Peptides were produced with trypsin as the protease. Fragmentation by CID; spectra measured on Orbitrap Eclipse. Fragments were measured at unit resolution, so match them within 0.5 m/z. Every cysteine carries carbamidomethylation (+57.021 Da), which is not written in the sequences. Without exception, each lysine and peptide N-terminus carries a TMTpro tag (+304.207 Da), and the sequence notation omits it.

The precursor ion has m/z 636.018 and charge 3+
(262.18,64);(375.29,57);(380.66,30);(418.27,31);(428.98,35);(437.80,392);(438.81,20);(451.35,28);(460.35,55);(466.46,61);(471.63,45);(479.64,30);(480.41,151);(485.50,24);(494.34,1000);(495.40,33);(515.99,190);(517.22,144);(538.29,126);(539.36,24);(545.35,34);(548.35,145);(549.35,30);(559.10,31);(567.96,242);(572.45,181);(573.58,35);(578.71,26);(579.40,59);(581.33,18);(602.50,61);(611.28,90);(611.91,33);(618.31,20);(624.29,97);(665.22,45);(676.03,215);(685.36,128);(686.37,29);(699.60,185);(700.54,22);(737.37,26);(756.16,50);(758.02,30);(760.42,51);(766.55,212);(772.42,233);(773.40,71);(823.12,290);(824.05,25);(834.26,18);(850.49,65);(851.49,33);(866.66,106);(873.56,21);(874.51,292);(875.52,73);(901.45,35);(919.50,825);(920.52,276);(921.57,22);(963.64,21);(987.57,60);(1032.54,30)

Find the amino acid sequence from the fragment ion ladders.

The precursor ion (m/z 636.018, charge 3+) has a neutral mass of 1905.032 Da.

Start at 19.018 (water plus a proton) and follow the y series from the C-terminus:
y2 262.18: +243.16 = a gap that could be D + Q, or E + N, or G + W, or R + S
y3 375.29: +113.11 = L/I
y4 538.29: +163.00 = Y
y5 685.36: +147.07 = F
y6 772.42: +87.06 = S
y7 919.50: +147.08 = F
y8 1032.54: +113.04 = L/I
Subtract the last y ion from the whole peptide (MH+): 873.50 = a gap that could be H + K(+304.21), after taking off the terminal +304.21

b series, N-terminal end first, starting from the mass of a proton (1.007):
b1 418.27: +417.26 = L/I with the terminal +304.21
b 760.42: +342.15 = a gap that could be R + W
b 874.51: +114.09 = N
b 987.57: +113.06 = L/I

The steps fix L{342.15}NLFSFYL{243.16}, where a mass stands for residues that they leave open. Leu and Ile weigh the same, so both are written L.

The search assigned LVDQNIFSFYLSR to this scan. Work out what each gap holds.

342.15: VDQ, 342.154 by calculation
243.16: SR, 243.133 by calculation
The whole peptide comes to 1905.032 Da, against 1905.032 measured.

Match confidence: 0.99
Annotation:
262.18 → y2 +SR
375.29 → y3 +L
538.29 → y4 +Y
685.36 → y5 +F
772.42 → y6 +S
919.50 → y7 +F
460.35 → y7 2+
1032.54 → y8 +I
418.27 → b1 +L
760.42 → b4 +VDQ
874.51 → b5 +N
437.80 → b5 2+
987.57 → b6 +I
494.34 → b6 2+
567.96 → b7 2+ +F
611.28 → b8 2+ +S
766.55 → b10 2+ +FY
823.12 → b11 2+ +L
866.66 → b12 2+ +S
901.45 → y7-H2O
676.03 → b9-H2O 2+
539.36 → y4 M+1
773.40 → y6 M+1
875.52 → b5 M+1
920.52 → y7 M+1